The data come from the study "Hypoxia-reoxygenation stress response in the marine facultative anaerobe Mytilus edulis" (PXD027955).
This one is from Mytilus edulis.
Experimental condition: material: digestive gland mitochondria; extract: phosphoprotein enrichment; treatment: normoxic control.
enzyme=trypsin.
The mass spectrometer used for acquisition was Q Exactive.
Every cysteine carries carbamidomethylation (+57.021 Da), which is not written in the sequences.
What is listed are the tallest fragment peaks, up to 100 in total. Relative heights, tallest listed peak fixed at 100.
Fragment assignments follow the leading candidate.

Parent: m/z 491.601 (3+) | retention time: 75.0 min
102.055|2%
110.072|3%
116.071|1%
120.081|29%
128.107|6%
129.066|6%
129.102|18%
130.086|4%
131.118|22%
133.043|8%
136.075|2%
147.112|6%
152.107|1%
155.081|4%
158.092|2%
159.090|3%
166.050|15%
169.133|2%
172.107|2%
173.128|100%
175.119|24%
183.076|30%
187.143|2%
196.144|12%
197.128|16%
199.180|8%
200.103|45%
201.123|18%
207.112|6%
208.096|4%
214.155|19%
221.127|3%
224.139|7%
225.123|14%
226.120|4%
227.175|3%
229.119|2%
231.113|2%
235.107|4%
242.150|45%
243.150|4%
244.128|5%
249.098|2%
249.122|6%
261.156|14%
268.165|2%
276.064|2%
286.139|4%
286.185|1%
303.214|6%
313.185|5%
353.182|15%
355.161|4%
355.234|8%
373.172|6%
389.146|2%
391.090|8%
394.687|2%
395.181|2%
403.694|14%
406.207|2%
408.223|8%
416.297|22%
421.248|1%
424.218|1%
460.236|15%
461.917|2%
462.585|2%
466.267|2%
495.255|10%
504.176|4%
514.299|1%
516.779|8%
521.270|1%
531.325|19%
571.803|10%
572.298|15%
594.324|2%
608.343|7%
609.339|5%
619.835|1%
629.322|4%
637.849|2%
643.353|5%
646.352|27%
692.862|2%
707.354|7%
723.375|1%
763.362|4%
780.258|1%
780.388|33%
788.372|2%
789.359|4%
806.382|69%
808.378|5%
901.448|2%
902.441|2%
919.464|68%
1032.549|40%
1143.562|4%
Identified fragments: 175.119 -> y1 +R, 303.214 -> y2 +K, 416.297 -> y3 +L, 531.325 -> y4 +D, 646.352 -> y5 +D, 806.382 -> y6 +C, 403.694 -> y6²⁺, 919.464 -> y7 +L, 460.236 -> y7²⁺, 1032.549 -> y8 +I, 516.779 -> y8²⁺, 200.103 -> b2 +AQ, 313.185 -> b3 +L, 158.092 -> y1-NH3, 286.185 -> y2-NH3, 514.299 -> y4-NH3, 629.322 -> y5-NH3, 788.372 -> y6-H2O, 789.359 -> y6-NH3, 394.687 -> y6-H2O²⁺, 395.181 -> y6-NH3²⁺, 901.448 -> y7-H2O, 902.441 -> y7-NH3, 571.803 -> y9-H2O²⁺, 572.298 -> y9-NH3²⁺, 692.862 -> y11-NH3²⁺, 183.076 -> b2-NH3, 424.218 -> b4-NH3, 172.107 -> a2, 199.180 -> internal IL-CO, 214.155 -> internal QL-CO, 227.175 -> internal IL, 229.119 -> internal DL, 242.150 -> internal QL, 276.064 -> internal CD, 355.234 -> internal LQI, 389.146 -> internal LCD, 391.090 -> internal CDD, 504.176 -> internal LCDD, 133.043 -> immonium C(cam)
Candidate: AQLQILCDDLKR
Estimated confidence: 0.99
Chemical formula: C62H109N19O20S
Theoretical neutral mass: 1471.7817 Da
Cleavages seen: 10 of 11
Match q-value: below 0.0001
Source protein: Paramyosin (MEDL_24660, A0A8S3RM96)
Position in protein: 232-243
Protein's organism: Mytilus edulis
Stretches of unproven order: A1-Q2
Likely interfering peptide: SLGDISFNK, charge 2, m/z 490.76; its peaks: 147.112 -> y1, 201.123 -> b2, 261.156 -> y2, 373.172 -> b4, 408.223 -> y3, 495.255 -> y4, 608.343 -> y5, 780.388 -> y7